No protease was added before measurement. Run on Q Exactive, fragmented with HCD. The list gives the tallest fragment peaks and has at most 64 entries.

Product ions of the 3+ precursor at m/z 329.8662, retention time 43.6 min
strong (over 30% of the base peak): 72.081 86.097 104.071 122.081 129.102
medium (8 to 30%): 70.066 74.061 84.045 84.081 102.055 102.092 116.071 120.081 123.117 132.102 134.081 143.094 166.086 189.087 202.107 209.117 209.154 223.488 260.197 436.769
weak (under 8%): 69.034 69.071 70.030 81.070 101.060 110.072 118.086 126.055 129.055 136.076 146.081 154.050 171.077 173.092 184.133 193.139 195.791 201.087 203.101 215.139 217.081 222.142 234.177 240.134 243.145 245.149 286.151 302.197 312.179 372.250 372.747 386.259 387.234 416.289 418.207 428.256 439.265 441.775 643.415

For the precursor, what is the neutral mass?
Neutral mass = 3 × (m/z − 1.00728) = 986.577 Da.

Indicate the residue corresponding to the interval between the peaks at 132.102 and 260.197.
Taking the difference yields 128.095, in agreement with lysine (K), residue mass 128.095.

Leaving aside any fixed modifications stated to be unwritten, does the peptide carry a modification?
No, there is none to report.

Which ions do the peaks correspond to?
132.102 y1 +L; 260.197 y2 +K; 416.289 y4 +GV; 643.415 y6 +LN; 386.259 y7^2+ +K; 217.081 b2 +SE; 173.092 b3^2+ +K; 441.775 y8-H2O^2+; 189.087 a2; 72.081 V immonium; 84.045 E-H2O immonium; 84.081 K-NH3 immonium; 86.097 L/I immonium; 102.055 E immonium

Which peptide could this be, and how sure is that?
1. SEKLNGVKL | very strong, 99%

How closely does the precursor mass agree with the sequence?
The deviation from the calculated m/z of 329.8660 is +0.7 ppm.

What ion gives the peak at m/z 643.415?
That peak, m/z 643.415, is y6: the last 6 residues (LNGVKL), charge 1+.

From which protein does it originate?
Intraflagellar transport protein 52 homolog (IFT52, Q9Y366), residues 47 to 55.